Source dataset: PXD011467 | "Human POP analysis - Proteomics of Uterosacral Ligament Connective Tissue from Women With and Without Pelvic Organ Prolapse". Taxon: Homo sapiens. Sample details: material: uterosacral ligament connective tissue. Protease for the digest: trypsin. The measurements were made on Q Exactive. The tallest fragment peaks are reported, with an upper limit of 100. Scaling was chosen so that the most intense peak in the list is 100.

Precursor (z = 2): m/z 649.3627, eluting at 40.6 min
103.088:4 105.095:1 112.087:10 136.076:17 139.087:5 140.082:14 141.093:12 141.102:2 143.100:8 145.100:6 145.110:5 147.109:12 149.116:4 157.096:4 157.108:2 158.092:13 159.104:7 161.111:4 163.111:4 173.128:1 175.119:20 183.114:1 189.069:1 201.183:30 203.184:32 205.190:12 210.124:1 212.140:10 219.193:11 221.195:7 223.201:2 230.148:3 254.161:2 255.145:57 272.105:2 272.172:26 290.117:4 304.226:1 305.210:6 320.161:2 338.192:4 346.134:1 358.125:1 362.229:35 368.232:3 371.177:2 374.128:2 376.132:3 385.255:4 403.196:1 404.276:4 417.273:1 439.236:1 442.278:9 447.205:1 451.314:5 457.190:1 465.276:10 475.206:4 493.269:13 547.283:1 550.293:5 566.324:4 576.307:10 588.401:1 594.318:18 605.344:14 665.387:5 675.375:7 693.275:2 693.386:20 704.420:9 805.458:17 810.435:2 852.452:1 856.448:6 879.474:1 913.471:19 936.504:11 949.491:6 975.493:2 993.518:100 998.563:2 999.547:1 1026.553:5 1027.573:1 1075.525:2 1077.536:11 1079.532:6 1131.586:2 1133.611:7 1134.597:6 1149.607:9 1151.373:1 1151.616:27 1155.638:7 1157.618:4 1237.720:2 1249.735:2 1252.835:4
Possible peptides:
  (itraq8)-GMTVYGLPR	almost certain
PTMs: an iTRAQ 8-plex tag on the N-terminus
Formula: C51[13C]7H96N15[15N]O15S
Theoretical neutral mass: 1296.7167 Da
Precursor mass error: -4.5 ppm
Bonds covered: 8 of 8
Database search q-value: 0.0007
Species: Homo sapiens
Neutral mass: 1296.711 Da
Residues the ladder does not order: none
Fragment ions:
* 255.145 = y2-NH3
* 362.229 = b1
* 272.172 = y2
* 693.386 = b4
* 175.119 = y1
* 913.471 = b6
* 594.318 = b3
* 805.458 = y7
* 136.076 = immonium Y
* 605.344 = y5
* 493.269 = b2
* 158.092 = y1-NH3
* 936.504 = y8
* 576.307 = b3-H2O
* 112.087 = immonium R-NH3
* 465.276 = a2
* 442.278 = y4
* 704.420 = y6
* 675.375 = b4-H2O
* 856.448 = b5
* 305.210 = whole tag
* 1026.553 = b7
* 566.324 = a3
* 385.255 = y3
* 368.232 = y3-NH3
* 254.161 = y2-H2O
* 320.161 = internal-VYG
* 998.563 = a7
* 157.108 = y1-H2O